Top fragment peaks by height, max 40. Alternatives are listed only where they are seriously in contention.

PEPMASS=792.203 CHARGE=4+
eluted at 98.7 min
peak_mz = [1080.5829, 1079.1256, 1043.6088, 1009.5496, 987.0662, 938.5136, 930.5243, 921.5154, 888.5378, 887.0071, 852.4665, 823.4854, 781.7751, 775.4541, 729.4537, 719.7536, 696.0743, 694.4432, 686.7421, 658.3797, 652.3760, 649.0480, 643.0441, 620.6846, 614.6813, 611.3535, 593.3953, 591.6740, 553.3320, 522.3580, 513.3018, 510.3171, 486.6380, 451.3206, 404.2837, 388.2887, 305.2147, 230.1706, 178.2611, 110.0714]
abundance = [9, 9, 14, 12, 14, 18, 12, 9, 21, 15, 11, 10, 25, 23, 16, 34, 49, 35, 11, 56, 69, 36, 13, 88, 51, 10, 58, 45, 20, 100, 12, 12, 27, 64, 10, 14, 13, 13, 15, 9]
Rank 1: [+304.2071]-VLEELHK[+304.2071]AEDSLLAADETAAK[+304.2071]
Probability correct: 0.99
Modified residues: a TMTpro tag on the N-terminus, a TMTpro tag on K7 and a TMTpro tag on K21 | Monoisotopic mass: 3164.7750 Da | Cleavages seen: 18 of 20 | From protein: Tropomyosin 1, alpha (Tpm1, F8WID5) | Protein positions: 60-80
Peak labels:
522.3580 → y2
620.6846 → b11+++
451.3206 → y1
593.3953 → y3
658.3797 → b12+++
696.0743 → b13+++
591.6740 → b10+++
694.4432 → y4
719.7536 → b14+++
486.6380 → b7+++
781.7751 → b16+++
775.4541 → b4
888.5378 → b5
553.3320 → b9+++
938.5136 → y6
729.4537 → b7++
887.0071 → b10++
1043.6088 → b13++
987.0662 → b12++
305.2147 → cleaved tag
510.3171 → b8+++
513.3018 → b6++
1009.5496 → y7
930.5243 → b11++
404.2837 → b1
823.4854 → y5
921.5154 → y20+++
110.0714 → imm. H
1079.1256 → b14++
1080.5829 → y8

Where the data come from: This one is from Mus musculus. Experimental condition: material: heart. The proteins had been digested by trypsin. Mass spectrometer: Orbitrap Fusion Lumos. Fragmentation method: HCD.